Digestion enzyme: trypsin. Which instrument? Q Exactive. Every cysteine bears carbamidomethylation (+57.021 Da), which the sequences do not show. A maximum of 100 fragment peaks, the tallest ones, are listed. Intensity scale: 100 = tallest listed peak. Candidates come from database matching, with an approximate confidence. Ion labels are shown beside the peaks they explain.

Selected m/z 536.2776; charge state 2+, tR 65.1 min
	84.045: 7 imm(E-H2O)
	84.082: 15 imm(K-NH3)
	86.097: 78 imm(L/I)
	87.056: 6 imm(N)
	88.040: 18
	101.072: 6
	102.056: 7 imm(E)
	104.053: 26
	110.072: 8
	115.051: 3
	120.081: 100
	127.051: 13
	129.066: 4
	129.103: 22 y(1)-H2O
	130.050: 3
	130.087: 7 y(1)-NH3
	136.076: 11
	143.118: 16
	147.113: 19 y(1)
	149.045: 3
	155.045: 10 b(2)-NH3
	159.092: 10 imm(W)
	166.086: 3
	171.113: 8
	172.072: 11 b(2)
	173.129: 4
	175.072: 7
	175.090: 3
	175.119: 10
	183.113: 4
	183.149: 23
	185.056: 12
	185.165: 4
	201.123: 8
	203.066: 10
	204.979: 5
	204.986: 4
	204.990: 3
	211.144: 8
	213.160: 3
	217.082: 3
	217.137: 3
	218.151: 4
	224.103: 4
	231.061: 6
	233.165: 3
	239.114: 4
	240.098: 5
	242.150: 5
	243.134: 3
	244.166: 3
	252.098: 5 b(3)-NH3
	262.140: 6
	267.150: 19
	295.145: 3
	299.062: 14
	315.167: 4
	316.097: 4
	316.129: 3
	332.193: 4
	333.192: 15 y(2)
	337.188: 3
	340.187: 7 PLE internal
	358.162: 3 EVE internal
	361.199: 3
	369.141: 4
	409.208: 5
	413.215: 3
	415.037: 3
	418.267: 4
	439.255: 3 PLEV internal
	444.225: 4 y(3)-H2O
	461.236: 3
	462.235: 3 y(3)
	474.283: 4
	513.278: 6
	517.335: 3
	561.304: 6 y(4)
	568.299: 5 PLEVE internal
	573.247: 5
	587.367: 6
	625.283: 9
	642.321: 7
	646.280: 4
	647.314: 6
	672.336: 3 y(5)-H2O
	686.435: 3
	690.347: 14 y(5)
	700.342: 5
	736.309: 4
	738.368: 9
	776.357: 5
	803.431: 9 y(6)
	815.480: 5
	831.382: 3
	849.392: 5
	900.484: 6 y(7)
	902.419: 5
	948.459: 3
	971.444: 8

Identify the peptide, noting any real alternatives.
GNPLEVEWK
How sure: very high, 99%

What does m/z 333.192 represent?
You are looking at y(2) at m/z 333.192, which corresponds to the last 2 residues (WK), charge 1+.

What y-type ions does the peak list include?
y1, y2, y3, y4, y5, y6 and y7.

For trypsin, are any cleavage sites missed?
No missed sites.

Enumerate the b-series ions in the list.
b2.